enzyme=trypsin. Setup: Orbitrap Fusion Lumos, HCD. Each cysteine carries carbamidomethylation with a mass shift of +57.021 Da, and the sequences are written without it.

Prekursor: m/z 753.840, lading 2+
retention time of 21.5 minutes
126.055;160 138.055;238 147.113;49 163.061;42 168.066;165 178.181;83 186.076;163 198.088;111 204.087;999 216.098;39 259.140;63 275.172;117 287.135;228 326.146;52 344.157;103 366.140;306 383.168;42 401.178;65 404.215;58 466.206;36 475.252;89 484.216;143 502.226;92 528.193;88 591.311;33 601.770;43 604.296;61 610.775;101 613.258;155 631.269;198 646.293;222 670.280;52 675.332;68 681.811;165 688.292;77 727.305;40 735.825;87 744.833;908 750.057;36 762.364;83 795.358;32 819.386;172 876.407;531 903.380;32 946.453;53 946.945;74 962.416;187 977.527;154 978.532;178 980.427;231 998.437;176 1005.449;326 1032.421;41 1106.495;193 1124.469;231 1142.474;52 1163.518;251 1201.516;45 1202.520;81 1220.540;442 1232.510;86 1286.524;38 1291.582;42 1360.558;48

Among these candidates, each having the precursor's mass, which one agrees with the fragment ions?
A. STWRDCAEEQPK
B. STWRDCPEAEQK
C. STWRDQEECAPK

Option B: STWRDCPEAEQK.

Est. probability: 99%
Assignments: 147.11 (y1); 275.17 (y2); 404.22 (y3); 475.25 (y4); 604.30 (y5); 646.29 (b5); 744.83 (p-H2O 2+); 903.38 (b7); 1032.42 (b8); 1232.51 (b10); 1360.56 (b11)